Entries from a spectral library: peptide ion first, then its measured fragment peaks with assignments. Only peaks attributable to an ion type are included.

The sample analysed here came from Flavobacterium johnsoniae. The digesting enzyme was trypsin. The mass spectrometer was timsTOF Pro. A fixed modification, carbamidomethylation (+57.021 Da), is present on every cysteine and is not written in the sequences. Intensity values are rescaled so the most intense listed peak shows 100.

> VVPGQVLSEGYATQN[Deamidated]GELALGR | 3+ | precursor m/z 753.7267
230.113 7 int TQ
283.137 11 int PGQ
345.224 7 y3+
382.209 18 int VPGQ
415.727 4 y8++
495.293 19 int PGQVL
529.344 10 y5+
580.338 13 b6+
715.407 11 y7+
830.436 100 y8+
941.477 18 y9-NH3+
958.498 52 y9+
966.529 9 b10+
1042.507 5 y10-NH3+
1059.539 33 y10+
1113.543 8 y11-NH3+
1130.575 17 y11+
1350.657 4 y13+
2061.019 52 y20+
How sure: confident, 99%

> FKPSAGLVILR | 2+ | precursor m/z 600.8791
276.168 5 b2+
426.233 2 int PSAGL
454.290 1 y9-H2O++
500.359 2 y4+
531.294 1 b5+
613.444 1 y5+
670.459 8 y6+
701.410 2 b7+
741.499 10 y7+
828.533 11 y8+
925.584 100 y9+
1053.676 8 y10+
1200.750 8 precursor+
How sure: confident, 99%

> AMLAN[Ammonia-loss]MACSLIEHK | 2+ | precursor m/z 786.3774
316.170 16 b3+
387.212 8 b4+
413.208 7 y3+
456.228 3 a5+
484.220 8 b5+
628.791 10 y11++
686.299 6 b7+
726.421 5 y6+
886.453 15 y7+
957.489 10 y8+
1088.510 7 y9+
1185.534 29 y10+
1256.586 12 y11+
1571.746 100 precursor+
How sure: fairly confident, 90%